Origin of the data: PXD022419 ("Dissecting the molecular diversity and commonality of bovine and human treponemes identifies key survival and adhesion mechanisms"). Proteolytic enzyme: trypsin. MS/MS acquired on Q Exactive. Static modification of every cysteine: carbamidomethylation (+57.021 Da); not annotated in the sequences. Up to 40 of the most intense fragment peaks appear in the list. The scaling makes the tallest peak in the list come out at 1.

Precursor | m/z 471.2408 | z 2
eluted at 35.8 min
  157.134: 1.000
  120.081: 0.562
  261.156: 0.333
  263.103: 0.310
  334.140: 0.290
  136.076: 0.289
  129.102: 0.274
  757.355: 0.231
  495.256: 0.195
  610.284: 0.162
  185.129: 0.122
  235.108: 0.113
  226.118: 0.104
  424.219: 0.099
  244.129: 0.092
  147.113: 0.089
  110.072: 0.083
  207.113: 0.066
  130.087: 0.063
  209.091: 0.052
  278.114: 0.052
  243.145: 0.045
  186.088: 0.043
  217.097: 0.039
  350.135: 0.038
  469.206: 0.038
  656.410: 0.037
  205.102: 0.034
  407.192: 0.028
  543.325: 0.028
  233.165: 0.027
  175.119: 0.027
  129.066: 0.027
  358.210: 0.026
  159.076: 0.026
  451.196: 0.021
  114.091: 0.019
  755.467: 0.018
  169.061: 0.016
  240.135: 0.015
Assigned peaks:
147.113 → y1 +K
261.156 → y2 +N
424.219 → y3 +Y
495.256 → y4 +A
610.284 → y5 +D
757.355 → y6 +F
185.129 → b2 +AI
129.102 → y1-H2O
130.087 → y1-NH3
243.145 → y2-H2O
244.129 → y2-NH3
407.192 → y3-NH3
157.134 → a2
207.113 → int(AY-CO)
235.108 → int(AY)
263.103 → int(FD)
278.114 → int(YN)
334.140 → int(FDA)
350.135 → int(DAY)
120.081 → imm F
136.076 → imm Y
Proposed peptides:
  AIFDAYNK: 99%
Mass error: +1.7 ppm
Matched intensity: 87%
Protein match: Putative septation protein SpoVG (spoVG, S6A048)
Location: 75-82
Neutral mass: 940.467 Da
Order taken from the database: A1-I2